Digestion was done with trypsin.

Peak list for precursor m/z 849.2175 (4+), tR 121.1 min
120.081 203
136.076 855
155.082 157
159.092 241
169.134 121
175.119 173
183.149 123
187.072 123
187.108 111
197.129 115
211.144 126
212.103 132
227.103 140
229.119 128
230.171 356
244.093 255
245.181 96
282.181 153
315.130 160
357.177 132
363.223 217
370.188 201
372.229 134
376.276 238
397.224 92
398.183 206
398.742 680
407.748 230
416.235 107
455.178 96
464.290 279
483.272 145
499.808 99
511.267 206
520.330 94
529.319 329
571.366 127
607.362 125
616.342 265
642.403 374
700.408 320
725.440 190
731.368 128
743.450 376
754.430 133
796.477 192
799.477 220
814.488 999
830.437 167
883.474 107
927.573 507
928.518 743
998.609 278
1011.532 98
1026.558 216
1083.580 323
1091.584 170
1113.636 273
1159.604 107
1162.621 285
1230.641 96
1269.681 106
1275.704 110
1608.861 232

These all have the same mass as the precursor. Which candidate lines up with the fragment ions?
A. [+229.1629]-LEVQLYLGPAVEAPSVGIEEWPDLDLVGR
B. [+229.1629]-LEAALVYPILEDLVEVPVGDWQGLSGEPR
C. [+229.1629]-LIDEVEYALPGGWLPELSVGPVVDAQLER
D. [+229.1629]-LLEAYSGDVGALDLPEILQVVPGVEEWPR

Answer: C, [+229.1629]-LIDEVEYALPGGWLPELSVGPVVDAQLER.

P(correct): 90%
Annotation: y1 at 175.119, y5 at 616.342, y6 at 731.368, y7 at 830.437, y9 at 1026.558, y10 at 1083.580, y12 at 1269.681, y15 at 1608.861, y19++ at 1011.532, b3 at 571.366, b4 at 700.408, b5 at 799.477, b6 at 928.518, b7 at 1091.584, b8 at 1162.621, b9 at 1275.704, internal PGG at 212.103, internal ALP at 282.181, internal DAQ at 315.130, internal WLP at 397.224, internal PGGW at 398.183, internal PGGWL at 511.267, imm(Y) at 136.076, imm(W) at 159.092, whole tag at 230.171